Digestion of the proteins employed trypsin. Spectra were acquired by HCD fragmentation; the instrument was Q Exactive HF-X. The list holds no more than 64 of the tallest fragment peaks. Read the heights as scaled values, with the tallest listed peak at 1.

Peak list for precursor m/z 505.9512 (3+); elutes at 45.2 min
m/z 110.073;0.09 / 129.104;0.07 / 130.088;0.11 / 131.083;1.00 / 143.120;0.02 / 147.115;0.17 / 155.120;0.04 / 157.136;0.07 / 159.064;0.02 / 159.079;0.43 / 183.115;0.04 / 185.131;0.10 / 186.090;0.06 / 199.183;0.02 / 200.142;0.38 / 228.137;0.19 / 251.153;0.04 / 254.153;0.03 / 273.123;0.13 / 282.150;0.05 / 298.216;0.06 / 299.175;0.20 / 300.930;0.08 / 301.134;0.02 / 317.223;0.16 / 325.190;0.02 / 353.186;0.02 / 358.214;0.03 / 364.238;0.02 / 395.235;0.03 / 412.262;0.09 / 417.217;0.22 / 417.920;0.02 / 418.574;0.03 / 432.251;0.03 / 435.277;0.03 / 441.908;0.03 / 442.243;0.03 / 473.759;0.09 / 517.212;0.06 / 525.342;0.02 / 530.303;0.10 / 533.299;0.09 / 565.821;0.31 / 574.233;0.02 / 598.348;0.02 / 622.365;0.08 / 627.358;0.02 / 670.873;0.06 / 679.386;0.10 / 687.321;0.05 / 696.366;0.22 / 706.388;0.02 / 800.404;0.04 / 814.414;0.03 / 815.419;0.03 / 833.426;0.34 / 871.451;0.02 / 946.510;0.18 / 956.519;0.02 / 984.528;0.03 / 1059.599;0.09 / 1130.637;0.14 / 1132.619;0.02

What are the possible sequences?
SANIALIHYTDGIK
Assignment confidence: 0.99

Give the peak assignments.
147.115 (y1), 317.223 (y3), 432.251 (y4), 533.299 (y5), 696.366 (y6), 833.426 (y7), 417.217 (y7^2), 946.510 (y8), 473.759 (y8^2), 1059.599 (y9), 530.303 (y9^2), 1130.637 (y10), 565.821 (y10^2), 622.365 (y11^2), 679.386 (y12^2), 159.079 (b2), 273.123 (b3), 129.104 (y1-H2O), 130.088 (y1-NH3), 815.419 (y7-H2O), 670.873 (y12-NH3^2), 706.388 (y13-NH3^2), 131.083 (a2), 157.136 (int. IA-CO), 185.131 (int. IA), 186.090 (int. AN), 200.142 (int. NI-CO), 228.137 (int. NI), 251.153 (int. IH), 298.216 (int. IAL), 299.175 (int. ANI), 301.134 (int. HY), 364.238 (int. LIH), 412.262 (int. NIAL), 435.277 (int. ALIH), 517.212 (int. HYTD), 110.073 (imm H)

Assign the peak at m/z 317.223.
What appears at m/z 317.223 is y3, namely the last 3 residues (GIK), charge 1+.